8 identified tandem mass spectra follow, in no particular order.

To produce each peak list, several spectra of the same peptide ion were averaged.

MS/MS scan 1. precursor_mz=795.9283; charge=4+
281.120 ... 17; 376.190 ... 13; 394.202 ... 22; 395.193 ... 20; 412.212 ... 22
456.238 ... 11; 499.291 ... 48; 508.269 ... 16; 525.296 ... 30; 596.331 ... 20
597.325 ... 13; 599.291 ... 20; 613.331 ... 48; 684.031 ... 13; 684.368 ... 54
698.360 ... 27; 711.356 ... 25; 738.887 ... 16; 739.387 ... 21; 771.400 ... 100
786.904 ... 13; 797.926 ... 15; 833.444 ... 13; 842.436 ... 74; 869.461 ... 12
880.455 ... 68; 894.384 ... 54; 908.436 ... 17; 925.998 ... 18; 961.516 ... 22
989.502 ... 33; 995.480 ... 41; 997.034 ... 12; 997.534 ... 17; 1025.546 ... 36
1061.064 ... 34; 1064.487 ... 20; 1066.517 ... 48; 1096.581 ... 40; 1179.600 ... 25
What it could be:
#1 AAEALGVGPVHLVLHDSALAAGAAFASANPGAVR (90%)
Fragment ions: 771.400 [y8], 842.436 [y9], 684.368 [y7], 613.331 [y6], 499.291 [y5], 1096.581 [b24++], 1025.546 [b22++], 1061.064 [b23++], 989.502 [y10], 961.516 [b20++], 925.998 [b19++], 997.534 [b21++ isotope], 684.031 [b22+++], 997.034 [b21++], 869.461 [b18++], 456.238 [b5]

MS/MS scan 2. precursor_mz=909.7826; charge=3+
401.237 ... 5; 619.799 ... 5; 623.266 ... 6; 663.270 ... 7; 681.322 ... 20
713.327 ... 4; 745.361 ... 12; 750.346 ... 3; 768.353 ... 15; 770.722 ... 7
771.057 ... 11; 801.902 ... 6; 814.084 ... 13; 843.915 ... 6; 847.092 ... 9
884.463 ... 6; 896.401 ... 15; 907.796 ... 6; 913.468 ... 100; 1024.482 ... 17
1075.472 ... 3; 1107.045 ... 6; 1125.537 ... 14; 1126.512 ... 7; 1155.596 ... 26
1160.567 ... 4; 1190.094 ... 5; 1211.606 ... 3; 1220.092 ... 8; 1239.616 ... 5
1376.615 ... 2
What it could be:
#1 ADYNAQGQQVTSLILTQQSGGAFSSR (90%)
Fragment ions: 681.322 [y7], 1024.482 [y10], 896.401 [y9], 768.353 [y8], 1125.537 [y11], 663.270 [b6], 401.237 [int. VTSL], 619.799 [y12++], 1075.472 [b10], 750.346 [y8-H2O], 1376.615 [b13]

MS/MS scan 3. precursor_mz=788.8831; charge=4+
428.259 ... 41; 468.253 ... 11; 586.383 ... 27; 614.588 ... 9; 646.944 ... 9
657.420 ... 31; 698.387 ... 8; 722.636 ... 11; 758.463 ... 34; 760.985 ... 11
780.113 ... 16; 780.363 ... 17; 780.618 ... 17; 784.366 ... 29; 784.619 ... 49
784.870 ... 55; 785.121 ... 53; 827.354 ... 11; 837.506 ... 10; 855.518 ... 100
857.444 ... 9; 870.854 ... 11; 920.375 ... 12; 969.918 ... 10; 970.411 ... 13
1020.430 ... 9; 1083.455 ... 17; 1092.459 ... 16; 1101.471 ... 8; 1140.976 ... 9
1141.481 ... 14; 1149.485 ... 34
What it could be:
#1 ADDDGTTHLHFFMHDVVTGSNPTAVQVIK (90%)
Fragment ions: 855.518 [y8], 784.870 [p-NH3++++ isotope], 785.121 [p-NH3++++ 2nd isotope], 784.619 [p-NH3++++], 428.259 [y8++], 758.463 [y7], 1149.485 [b21++], 657.420 [y6], 784.366 [p-H2O++++], 586.383 [y5], 1083.455 [b20-H2O++], 1092.459 [b20++], 1141.481 [b21-NH3++ isotope], 970.411 [b17++ isotope], 920.375 [b16++], 870.854 [b15++], 837.506 [y8-H2O], 969.918 [b17++], 646.944 [b17+++], 1020.430 [b18++], 1140.976 [b21-NH3++], 698.387 [y14-NH3++]

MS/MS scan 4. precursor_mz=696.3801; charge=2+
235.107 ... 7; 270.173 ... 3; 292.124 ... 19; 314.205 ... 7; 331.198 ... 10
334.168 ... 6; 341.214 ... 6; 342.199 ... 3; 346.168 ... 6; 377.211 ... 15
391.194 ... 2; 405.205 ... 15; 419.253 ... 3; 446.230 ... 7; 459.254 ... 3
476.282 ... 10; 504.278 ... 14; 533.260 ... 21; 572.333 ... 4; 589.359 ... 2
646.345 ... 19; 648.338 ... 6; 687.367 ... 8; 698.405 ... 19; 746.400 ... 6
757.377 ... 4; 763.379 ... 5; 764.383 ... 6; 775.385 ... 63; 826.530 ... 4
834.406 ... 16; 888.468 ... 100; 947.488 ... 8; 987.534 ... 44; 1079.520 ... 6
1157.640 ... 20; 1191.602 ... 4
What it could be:
#1 AYGLVLELSDGVR (99%)
Fragment ions: 888.468 [y8], 775.385 [y7], 987.534 [y9], 533.260 [y5], 1157.640 [y11], 646.345 [y6], 292.124 [b3], 377.211 [a4], 405.205 [b4], 504.278 [b5], 476.282 [a5], 687.367 [p-H2O++], 235.107 [b2], 446.230 [y4], 334.168 [int. YGL], 746.400 [b7], 757.377 [y7-H2O], 270.173 [int. GLV], 342.199 [int. VLE]

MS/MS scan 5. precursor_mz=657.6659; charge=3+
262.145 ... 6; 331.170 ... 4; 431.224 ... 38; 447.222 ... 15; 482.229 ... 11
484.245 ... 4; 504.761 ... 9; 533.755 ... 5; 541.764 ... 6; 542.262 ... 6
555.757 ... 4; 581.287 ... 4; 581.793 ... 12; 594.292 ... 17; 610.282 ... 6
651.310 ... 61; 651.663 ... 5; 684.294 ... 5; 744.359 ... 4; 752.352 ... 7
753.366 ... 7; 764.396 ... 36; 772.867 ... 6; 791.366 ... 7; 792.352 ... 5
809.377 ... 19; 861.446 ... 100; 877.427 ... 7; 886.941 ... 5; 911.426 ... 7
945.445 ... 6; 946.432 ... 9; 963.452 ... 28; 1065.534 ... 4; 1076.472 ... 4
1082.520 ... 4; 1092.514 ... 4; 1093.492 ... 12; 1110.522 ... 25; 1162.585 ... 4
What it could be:
#1 AQGGLGGPNGPGFPLGFGQSR (99%)
Fragment ions: 861.446 [y8], 651.310 [y6], 431.224 [y8++], 764.396 [y7], 963.452 [b12], 1110.522 [b13], 809.377 [b10], 594.292 [y5], 447.222 [y4], 1093.492 [b13-NH3], 581.793 [y11++], 946.432 [b12-NH3], 504.761 [y9++], 752.352 [b9], 877.427 [y19-H2O++], 791.366 [b10-H2O], 772.867 [y16++], 945.445 [b12-H2O], 262.145 [y2], 792.352 [b10-NH3], 651.663 [p-H2O+++], 1082.520 [a13], 1065.534 [y10], 744.359 [y15++], 1162.585 [y11], 484.245 [b6], 1092.514 [b13-H2O]

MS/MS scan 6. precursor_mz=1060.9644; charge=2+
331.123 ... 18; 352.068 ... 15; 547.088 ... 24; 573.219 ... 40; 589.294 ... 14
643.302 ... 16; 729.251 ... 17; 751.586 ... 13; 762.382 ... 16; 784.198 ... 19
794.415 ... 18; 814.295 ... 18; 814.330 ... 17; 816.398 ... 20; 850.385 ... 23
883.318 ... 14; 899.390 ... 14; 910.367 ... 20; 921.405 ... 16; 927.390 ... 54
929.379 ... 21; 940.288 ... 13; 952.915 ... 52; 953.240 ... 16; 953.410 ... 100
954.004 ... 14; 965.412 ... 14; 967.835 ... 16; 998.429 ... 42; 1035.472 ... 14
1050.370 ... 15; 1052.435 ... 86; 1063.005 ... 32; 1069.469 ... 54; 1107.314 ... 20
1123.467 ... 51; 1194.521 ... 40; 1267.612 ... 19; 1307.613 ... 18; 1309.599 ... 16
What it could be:
#1 DTPEEQNIAASDENSANTSK (90%)
Fragment ions: 953.410 [y18++ isotope], 1052.435 [y10], 1069.469 [b10], 927.390 [b8], 952.915 [y18++], 1123.467 [y11], 998.429 [b9], 1194.521 [y12], 850.385 [y8], 910.367 [b8-NH3], 331.123 [int. ENS], 1307.613 [y13], 814.330 [b7], 899.390 [a8], 965.412 [y9], 589.294 [y6-H2O]

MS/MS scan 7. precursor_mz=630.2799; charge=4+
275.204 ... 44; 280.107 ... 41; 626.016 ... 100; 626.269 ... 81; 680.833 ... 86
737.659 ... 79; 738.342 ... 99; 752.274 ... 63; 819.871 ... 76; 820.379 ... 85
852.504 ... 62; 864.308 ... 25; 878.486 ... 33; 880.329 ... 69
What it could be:
#1 C(cam)FYHSGQYDSEEHFIDLDKK (90%)
Fragment ions: 626.016 [p-NH3++++], 738.342 [y12++], 680.833 [y11++], 820.379 [y13++ isotope], 626.269 [p-NH3++++ isotope], 737.659 [y18+++], 819.871 [y13++], 880.329 [b7], 752.274 [b6], 275.204 [y2], 280.107 [a2], 878.486 [y7]

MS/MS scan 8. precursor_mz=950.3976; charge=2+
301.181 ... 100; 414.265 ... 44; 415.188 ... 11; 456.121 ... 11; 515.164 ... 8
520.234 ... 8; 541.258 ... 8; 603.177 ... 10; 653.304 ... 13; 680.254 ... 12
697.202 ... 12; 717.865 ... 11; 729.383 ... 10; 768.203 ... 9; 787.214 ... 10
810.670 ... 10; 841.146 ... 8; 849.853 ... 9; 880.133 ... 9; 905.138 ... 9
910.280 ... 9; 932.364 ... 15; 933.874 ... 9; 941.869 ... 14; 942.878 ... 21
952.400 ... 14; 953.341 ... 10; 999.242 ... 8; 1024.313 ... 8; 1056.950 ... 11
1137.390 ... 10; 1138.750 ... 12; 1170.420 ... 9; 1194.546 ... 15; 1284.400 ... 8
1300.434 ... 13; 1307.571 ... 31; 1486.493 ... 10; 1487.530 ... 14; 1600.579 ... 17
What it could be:
#1 DSDSSTNSDDFEWIPGK (90%)
Fragment ions: 301.181 [y3], 414.265 [y4], 1307.571 [y11], 941.869 [p-NH3++], 1300.434 [b12], 1486.493 [b13], 729.383 [y6], 1024.313 [b10]

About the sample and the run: Organism of origin: Zea mays. Ion dissociation was performed by CID.